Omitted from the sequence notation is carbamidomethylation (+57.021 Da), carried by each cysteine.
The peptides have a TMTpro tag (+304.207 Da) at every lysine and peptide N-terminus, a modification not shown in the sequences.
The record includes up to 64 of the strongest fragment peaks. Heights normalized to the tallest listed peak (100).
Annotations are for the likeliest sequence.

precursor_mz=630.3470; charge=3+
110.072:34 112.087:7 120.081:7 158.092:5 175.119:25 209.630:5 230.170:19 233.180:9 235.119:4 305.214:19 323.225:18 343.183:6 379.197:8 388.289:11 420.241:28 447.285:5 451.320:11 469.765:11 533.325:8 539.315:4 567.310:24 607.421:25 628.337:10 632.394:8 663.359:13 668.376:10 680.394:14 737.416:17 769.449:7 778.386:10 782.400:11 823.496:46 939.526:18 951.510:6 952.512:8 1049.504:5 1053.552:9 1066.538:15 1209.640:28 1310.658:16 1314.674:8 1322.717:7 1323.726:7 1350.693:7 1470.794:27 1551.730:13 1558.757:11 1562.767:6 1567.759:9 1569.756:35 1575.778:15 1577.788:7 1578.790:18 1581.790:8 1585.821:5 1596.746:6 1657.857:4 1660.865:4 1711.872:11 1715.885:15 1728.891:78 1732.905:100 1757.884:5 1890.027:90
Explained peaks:
- y(1) +R, 175.119
- y(2) +K, 607.421
- y(4) +SE, 823.496
- y(5)++ +D, 469.765
- y(6) +D, 1053.552
- y(8) +GV, 1209.640
- y(9) +I, 1322.717
- b(1) +D, 420.241
- b(2) +F, 567.310
- b(3) +I, 680.394
- b(4) +G, 737.416
- b(6) +VD, 951.510
- b(7) +D, 1066.538
- y(1)-NH3, 158.092
- a(2), 539.315
- R-NH3 immonium, 112.087
- F immonium, 120.081
- whole tag, 305.214
- y(9) isotope, 1323.726
Shortlist:
1) DFIGVDDSEKR	firm, 99%
Modified residues: only the fixed ones
Molecular formula: C70[13C]14H135N17[15N]4O27
Calculated mass: 1888.0187 Da
Error: +0.2 ppm
Matched intensity: 29%
Protein: Translation initiation factor eIF2B subunit gamma (EIF2B3, A0A9F5IMN2)
Taxon: Python bivittatus
Measured neutral mass: 1888.019 Da
Order taken from the database: S8-E9

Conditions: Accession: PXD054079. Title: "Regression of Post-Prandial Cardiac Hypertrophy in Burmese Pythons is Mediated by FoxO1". organism=Python bivittatus. Recorded for this sample: material: heart ventricle tissue; mixed: pooled feeding timepoints (TMT multiplex). Protein cleavage by trypsin. The instrument was Q Exactive HF-X. Charge deconvolution was applied to those fragments whose charge was readable.